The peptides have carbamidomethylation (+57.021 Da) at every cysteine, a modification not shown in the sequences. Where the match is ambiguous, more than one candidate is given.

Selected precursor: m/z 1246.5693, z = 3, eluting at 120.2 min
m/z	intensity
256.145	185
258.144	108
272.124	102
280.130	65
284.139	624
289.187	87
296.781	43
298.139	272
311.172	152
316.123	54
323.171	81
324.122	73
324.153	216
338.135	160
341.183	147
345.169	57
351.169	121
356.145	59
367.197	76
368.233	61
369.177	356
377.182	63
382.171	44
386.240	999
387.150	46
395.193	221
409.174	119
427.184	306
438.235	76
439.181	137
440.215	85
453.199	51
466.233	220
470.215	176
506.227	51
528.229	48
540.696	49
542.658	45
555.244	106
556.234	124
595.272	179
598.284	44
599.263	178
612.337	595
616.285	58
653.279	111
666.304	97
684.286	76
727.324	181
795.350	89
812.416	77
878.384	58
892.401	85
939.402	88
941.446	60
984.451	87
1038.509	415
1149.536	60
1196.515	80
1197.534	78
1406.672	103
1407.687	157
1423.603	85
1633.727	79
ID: EKPWWEQPDPEPAAAEDEPEPAAEPEAEPEPAAK
How sure: 0.90
Modifications: none
Theoretical neutral mass: 3736.6693 Da
Error: +4.5 ppm
Protein: Uncharacterized protein (CHLRE_09g389150v5, A0A2K3DDM6)
Organism: Chlamydomonas reinhardtii
Neutral mass: 3736.686 Da
Residues the ladder does not order: E1-K2, P3-Q7, P8-D9, P10-E20, P21-E24, A27-E28, P29-E30, A32-K34
Labelled peaks:
256.145	185	none
258.144	108	b_2
272.124	102	internal-AAE
280.130	65	internal-EPA-H2O
284.139	624	none
289.187	87	y_3
296.781	43	none
298.139	272	internal-EPA
311.172	152	internal-PAAA
316.123	54	none
323.171	81	none
324.122	73	none
324.153	216	internal-PEP
338.135	160	internal-EPE-H2O
341.183	147	none
345.169	57	none
351.169	121	none
356.145	59	internal-EPE
367.197	76	none
368.233	61	none
369.177	356	internal-EPAA
377.182	63	none
382.171	44	none
386.240	999	y_4
387.150	46	internal-AAED
395.193	221	internal-PEPA
409.174	119	none
427.184	306	internal-AEPE
438.235	76	none
439.181	137	internal-PDPE
440.215	85	internal-PAAAE
453.199	51	internal-EPEP
466.233	220	none
470.215	176	internal-PWW
506.227	51	none
528.229	48	none
540.696	49	none
542.658	45	none
555.244	106	none
556.234	124	none
595.272	179	internal-PEPAAE
598.284	44	none
599.263	178	internal-PWWE
612.337	595	y_6
616.285	58	none
653.279	111	internal-PEAEPE
666.304	97	none
684.286	76	none
727.324	181	none
795.350	89	none
812.416	77	y_8
878.384	58	none
892.401	85	none
939.402	88	none
941.446	60	y_9
984.451	87	b_7
1038.509	415	y_10
1149.536	60	y_11-H2O
1196.515	80	b_9
1197.534	78	none
1406.672	103	y_14
1407.687	157	y_14 isotope
1423.603	85	none
1633.727	79	none

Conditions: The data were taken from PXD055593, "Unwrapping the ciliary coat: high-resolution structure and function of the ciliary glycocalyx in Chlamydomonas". Sampled organism(s): Chlamydomonas reinhardtii. Conditions of this sample: strain: M32; genotype: wild type; material: isolated cilia. The sample was digested using trypsin. The spectra come from Q Exactive HF, and fragmentation was by HCD.